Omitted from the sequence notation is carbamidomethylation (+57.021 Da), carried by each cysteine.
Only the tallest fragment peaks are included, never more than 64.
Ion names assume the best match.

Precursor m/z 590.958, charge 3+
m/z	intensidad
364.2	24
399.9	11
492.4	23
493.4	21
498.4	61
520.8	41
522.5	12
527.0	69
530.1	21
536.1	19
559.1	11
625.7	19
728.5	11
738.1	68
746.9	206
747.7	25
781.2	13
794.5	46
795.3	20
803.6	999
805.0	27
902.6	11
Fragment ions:
364.2 → b7(2+)
738.1 → b14-18(2+)
746.9 → b14(2+)
794.5 → b15-18(2+)
803.6 → b15(2+)
Putative peptide: DAAKNQVAMNPHNTIF
Match probability: 90%
Mods: none
Chemical formula: C76H119N23O24S
Calculated monoisotopic mass: 1769.8519 Da
Share of listed intensity explained: 76%
Cleavages seen: 3 of 15
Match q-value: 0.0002

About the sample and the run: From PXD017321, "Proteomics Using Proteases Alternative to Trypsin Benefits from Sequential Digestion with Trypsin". The sample was prepared from Schizosaccharomyces pombe OY26. Sample conditions: strain: oy26; material: whole cell lysate; extract: in-gel digest with AspN. The protein sample was treated with Asp-N for digestion. Instrument = LTQ Orbitrap Elite; fragmentation = CID. Low-resolution MS/MS; allow 0.5 m/z on fragment masses.